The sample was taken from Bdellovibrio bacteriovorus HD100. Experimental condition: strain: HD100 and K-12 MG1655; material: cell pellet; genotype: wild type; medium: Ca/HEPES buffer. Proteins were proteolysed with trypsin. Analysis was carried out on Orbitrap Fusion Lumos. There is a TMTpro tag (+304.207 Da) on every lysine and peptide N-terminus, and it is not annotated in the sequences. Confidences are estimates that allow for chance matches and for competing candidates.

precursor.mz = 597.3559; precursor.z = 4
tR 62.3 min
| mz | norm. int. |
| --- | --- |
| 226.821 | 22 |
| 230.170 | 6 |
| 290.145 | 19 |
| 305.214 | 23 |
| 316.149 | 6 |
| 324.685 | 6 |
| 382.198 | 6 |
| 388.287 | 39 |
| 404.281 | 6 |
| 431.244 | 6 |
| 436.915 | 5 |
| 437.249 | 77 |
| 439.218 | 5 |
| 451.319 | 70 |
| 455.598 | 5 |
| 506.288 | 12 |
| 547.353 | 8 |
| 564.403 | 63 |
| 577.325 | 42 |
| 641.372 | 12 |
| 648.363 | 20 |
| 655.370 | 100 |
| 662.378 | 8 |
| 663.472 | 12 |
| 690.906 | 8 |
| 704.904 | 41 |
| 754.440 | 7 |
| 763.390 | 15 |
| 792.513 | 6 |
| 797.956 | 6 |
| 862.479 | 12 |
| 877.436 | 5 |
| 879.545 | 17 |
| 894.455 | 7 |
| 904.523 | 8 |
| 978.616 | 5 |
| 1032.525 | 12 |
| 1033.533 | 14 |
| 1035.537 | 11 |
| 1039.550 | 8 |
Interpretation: SGGAADNKVVSEVIK
Certainty: 0.99
Modified residues: only the fixed ones
Molecular formula: C86[13C]21H183N21[15N]6O32
Monoisotopic mass: 2385.4049 Da
Error: -4.4 ppm
Matched intensity: 63%
Bond coverage: 12 of 14
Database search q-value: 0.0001
From protein: Glutamyl-tRNA amidotransferase (Bd0240, Q6MR59)
Taxon: Bdellovibrio bacteriovorus
Stretches of unproven order: S1-G3
Explained peaks:
y1	451.319
y2	564.403
y3	663.472
y4	792.513
y5	879.545
y6	978.616
b3	506.288
b4	577.325
b5	648.363
b6	763.390
b7	877.436
b8^2	655.370
b9^2	704.904
b10^2	754.440
b11^2	797.956
b12^2	862.479
int VSE	316.149
int NK	547.353
int DNK	662.378
cleaved tag	305.214